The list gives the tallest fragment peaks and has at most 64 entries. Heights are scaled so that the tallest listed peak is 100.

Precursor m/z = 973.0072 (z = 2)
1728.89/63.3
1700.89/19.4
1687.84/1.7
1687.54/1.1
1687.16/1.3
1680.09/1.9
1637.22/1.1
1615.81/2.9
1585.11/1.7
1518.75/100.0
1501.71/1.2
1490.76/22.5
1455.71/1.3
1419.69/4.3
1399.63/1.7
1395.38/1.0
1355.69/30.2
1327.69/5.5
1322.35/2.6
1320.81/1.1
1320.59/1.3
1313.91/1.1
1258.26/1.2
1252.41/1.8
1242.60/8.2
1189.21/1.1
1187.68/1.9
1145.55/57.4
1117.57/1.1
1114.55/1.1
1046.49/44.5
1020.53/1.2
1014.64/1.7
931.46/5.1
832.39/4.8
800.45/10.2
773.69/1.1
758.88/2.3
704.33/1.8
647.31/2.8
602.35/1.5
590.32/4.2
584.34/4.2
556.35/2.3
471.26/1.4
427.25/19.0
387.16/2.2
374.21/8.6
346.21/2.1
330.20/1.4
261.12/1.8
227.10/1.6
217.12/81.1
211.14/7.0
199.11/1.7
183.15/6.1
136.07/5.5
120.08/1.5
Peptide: RDDFLGQVDVPLYPLPT [99%]
PTMs: none; Theoretical neutral mass: 1943.9993 Da; From protein: E3 ubiquitin-protein ligase NEDD4 (NEDD4, F1MJ10); Position in protein: 519-535; Measured neutral mass: 1944.000 Da
Marked peaks:
mz,ion
217.12,y2
330.20,y3
427.25,y4
590.32,y5
800.45,y7
387.16,b3
647.31,b5
704.33,b6
832.39,b7
931.46,b8
1046.49,b9
1145.55,b10
1242.60,b11
1355.69,b12
1518.75,b13
1615.81,b14
1728.89,b15
199.11,y2-H2O
1501.71,b13-NH3
1327.69,a12
1490.76,a13
1700.89,a15
183.15,int. PL-CO
211.14,int. PL
261.12,int. YP
374.21,int. PLY
471.26,int. PLYP
584.34,int. PLYPL
120.08,imm F
136.07,imm Y

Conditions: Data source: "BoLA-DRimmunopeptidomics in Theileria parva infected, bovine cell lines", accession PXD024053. The sample was prepared from Bos taurus. The experiment did not involve protease digestion of the sample.